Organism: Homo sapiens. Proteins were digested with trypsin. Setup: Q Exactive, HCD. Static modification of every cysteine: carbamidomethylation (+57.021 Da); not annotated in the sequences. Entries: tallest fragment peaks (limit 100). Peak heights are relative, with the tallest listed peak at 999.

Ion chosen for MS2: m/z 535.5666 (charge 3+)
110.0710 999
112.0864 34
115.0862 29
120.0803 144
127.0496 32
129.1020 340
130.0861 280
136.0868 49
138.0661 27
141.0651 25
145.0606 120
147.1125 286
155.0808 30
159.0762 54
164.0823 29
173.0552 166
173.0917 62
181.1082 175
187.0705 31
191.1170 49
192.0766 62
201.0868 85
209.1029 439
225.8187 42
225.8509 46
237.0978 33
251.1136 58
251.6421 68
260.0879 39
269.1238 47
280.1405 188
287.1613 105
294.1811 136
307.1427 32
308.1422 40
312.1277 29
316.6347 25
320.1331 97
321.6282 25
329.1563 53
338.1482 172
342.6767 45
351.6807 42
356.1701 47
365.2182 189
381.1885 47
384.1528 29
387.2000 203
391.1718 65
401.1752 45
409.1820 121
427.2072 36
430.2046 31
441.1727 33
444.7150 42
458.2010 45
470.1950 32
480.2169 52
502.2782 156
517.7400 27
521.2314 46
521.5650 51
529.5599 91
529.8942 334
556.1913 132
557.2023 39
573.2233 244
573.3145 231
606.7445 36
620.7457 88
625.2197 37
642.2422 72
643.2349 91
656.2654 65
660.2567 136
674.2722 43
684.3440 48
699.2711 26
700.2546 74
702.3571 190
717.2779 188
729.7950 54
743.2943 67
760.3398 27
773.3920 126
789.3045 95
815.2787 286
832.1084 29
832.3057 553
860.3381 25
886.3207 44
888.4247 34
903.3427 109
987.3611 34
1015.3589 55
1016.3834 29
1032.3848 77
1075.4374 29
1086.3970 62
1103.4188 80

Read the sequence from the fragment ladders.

Precursor: m/z 535.5666; charge: 3+; neutral mass: 1603.678 Da.

y series, reading in from the C-terminus, initial value water plus a proton (19.018):
y1 147.1125: +128.0947 = K
y2 294.1811: +147.0686 = F
y3 365.2182: +71.0371 = A
y4 502.2782: +137.0600 = H
y5 573.3145: +71.0363 = A
y6 702.3571: +129.0426 = E
y7 773.3920: +71.0349 = A
y8 888.4247: +115.0327 = D
Last y ion to MH+: 716.26 = a gap of unknown composition

Here is the b series, read from the N-terminus and starting from a proton (1.007):
b ion 173.0552: +172.0479 = a gap (could be D + G, in either order)
b ion 329.1563: +156.1011 = R
b ion 458.2010: +129.0447 = E
b ion 573.2233: +115.0223 = D
b ion 660.2567: +87.0334 = S
b ion 717.2779: +57.0212 = G
b ion 832.3057: +115.0278 = D
b ion 903.3427: +71.0370 = A
b ion 1032.3848: +129.0421 = E
b ion 1103.4188: +71.0340 = A

That gives (172.0479 Da)REDSGDAEAHAFK; these steps do not settle the rest.

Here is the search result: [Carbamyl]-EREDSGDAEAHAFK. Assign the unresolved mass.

Gap 172.0479 -> [Carbamyl]-E (172.048)
Peptide mass: 1603.686 Da (calculated).

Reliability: 0.90
Peaks accounted for:
| m/z | ion |
|---|---|
| 110.0710 | Imm-H |
| 112.0864 | Imm-R-NH3 |
| 120.0803 | Imm-F |
| 129.1020 | y1-H2O |
| 130.0861 | y1-NH3 |
| 145.0606 | a1 |
| 147.1125 | y1 |
| 159.0762 | int(DA-CO) |
| 173.0552 | b1 |
| 173.0917 | int(AE-CO) |
| 181.1082 | int(AH-CO) |
| 187.0705 | int(DA) |
| 201.0868 | int(AE) |
| 209.1029 | int(AH) |
| 251.6421 | y4++ |
| 260.0879 | int(DSG) |
| 280.1405 | int(AHA) |
| 287.1613 | y5++ |
| 294.1811 | y2 |
| 312.1277 | b2-NH3 |
| 320.1331 | int(EAH-H2O) |
| 321.6282 | b5-H2O++ |
| 329.1563 | b2 |
| 338.1482 | int(EAH) |
| 342.6767 | y6-H2O++ |
| 351.6807 | y6++ |
| 356.1701 | int(HAF) |
| 365.2182 | y3 |
| 387.2000 | y7++ |
| 401.1752 | int(RED) |
| 409.1820 | int(AEAH) |
| 427.2072 | int(AHAF) |
| 430.2046 | a3 |
| 441.1727 | b3-NH3 |
| 444.7150 | y8++ |
| 458.2010 | b3 |
| 502.2782 | y4 |
| 529.5599 | precursor-H2O+++ |
| 529.8942 | precursor-NH3+++ |
| 573.2233 | b4 |
| 573.3145 | y5 |
| 620.7457 | b11++ |
| 642.2422 | b5-H2O |
| 643.2349 | b5-NH3 |
| 656.2654 | b12++ |
| 660.2567 | b5 |
| 684.3440 | y6-H2O |
| 699.2711 | b6-H2O |
| 700.2546 | b6-NH3 |
| 702.3571 | y6 |
| 717.2779 | b6 |
| 729.7950 | b13++ |
| 773.3920 | y7 |
| 815.2787 | b7-NH3 |
| 832.3057 | b7 |
| 886.3207 | b8-NH3 |
| 888.4247 | y8 |
| 903.3427 | b8 |
| 1015.3589 | b9-NH3 |
| 1032.3848 | b9 |
| 1086.3970 | b10-NH3 |
| 1103.4188 | b10 |